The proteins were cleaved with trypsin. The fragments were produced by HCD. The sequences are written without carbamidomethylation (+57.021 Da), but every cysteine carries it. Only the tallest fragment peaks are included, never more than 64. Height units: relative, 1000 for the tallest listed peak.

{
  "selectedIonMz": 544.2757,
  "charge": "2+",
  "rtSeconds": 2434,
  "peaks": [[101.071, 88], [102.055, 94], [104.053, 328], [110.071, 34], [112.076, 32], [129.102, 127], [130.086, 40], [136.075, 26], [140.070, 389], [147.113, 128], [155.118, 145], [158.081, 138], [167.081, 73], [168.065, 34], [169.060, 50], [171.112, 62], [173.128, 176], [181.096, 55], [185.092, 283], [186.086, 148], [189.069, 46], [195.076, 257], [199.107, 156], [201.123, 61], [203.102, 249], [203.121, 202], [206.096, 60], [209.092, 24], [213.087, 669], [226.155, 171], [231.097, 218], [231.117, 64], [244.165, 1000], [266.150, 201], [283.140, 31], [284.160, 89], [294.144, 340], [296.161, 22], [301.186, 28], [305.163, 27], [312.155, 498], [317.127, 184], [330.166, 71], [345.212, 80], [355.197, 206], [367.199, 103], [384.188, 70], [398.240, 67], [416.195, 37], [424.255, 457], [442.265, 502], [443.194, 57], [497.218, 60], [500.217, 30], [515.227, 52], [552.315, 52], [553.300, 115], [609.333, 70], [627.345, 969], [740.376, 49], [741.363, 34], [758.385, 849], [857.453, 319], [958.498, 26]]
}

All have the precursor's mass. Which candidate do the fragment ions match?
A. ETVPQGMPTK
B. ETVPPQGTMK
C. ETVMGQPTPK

Best fit: C
The b and y ion matches total 7 for A, 6 for B and 10 for C.

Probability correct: 99%
Fragment annotation: imm Q (101.07), a1 (102.06), imm M (104.05), y1-H2O (129.10), y1-NH3 (130.09), y1 (147.11), internal-PT-CO (171.11), internal-TV-CO (173.13), internal-PT-H2O (181.10), internal-GQ (186.09), internal-MG (189.07), internal-PT (199.11), internal-TV (201.12), a2 (203.10), internal-VM-CO (203.12), b2-H2O (213.09), y2-H2O (226.16), b2 (231.10), internal-VM (231.12), y2 (244.17), internal-GQP (283.14), internal-PTP (296.16), b3-H2O (312.16), internal-MGQ (317.13), b3 (330.17), y3 (345.21), internal-GQPT (384.19), internal-VMGQ (416.20), y4-H2O (424.26), y4 (442.27), b4-H2O (443.19), b5-H2O (500.22), y5-H2O (552.32), y5-NH3 (553.30), y6-H2O (609.33), y6 (627.35), y7-H2O (740.38), y7-NH3 (741.36), y7 (758.39), y8 (857.45), y9 (958.50)